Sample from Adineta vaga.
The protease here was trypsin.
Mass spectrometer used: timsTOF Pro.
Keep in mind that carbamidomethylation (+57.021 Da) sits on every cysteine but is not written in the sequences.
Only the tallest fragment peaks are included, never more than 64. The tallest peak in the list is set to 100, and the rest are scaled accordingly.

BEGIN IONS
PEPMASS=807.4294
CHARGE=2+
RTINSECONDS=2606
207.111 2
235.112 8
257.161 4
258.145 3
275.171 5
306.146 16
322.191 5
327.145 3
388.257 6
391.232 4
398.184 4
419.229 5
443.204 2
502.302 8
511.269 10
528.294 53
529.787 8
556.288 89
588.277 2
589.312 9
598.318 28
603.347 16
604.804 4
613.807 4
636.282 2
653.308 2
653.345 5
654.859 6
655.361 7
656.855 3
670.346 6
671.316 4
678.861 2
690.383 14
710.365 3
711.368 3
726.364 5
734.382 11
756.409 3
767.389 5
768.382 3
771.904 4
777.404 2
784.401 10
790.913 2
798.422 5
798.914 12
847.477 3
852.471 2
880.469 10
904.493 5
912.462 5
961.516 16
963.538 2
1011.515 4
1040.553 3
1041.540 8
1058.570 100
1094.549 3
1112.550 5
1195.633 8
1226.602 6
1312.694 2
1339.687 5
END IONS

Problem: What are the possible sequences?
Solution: AYALHPGGIMTNLQK (0.99)

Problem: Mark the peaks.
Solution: {"a(2)": 207.11, "b(2)": 235.11, "y(2)-H2O": 257.16, "y(2)-NH3": 258.15, "y(2)": 275.17, "b(3)": 306.15, "y(3)": 388.26, "a(4)": 391.23, "b(4)": 419.23, "y(4)": 502.30, "a(5)": 528.29, "y(10) 2+": 529.79, "b(5)": 556.29, "y(11)-H2O 2+": 589.31, "y(11) 2+": 598.32, "y(5)": 603.35, "b(12)-H2O 2+": 604.80, "b(12) 2+": 613.81, "b(6)": 653.35, "y(12) 2+": 654.86, "y(12) 2+ iso1": 655.36, "b(13) 2+": 670.35, "y(13) 2+": 690.38, "b(7)": 710.37, "y(6)": 734.38, "b(8)": 767.39, "y(14) 2+": 771.90, "parent-H2O 2+": 798.42, "parent-NH3 2+": 798.91, "y(7)": 847.48, "a(9)": 852.47, "b(9)": 880.47, "y(8)": 904.49, "y(9)": 961.52, "b(10)": 1011.52, "y(10)-H2O": 1040.55, "y(10)-NH3": 1041.54, "y(10)": 1058.57, "b(11)-H2O": 1094.55, "b(11)": 1112.55, "y(11)": 1195.63, "b(12)": 1226.60, "b(13)": 1339.69}

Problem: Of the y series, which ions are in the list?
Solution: y2, y3, y4, y5, y6, y7, y8, y9, y10, y11, y12, y13 and y14.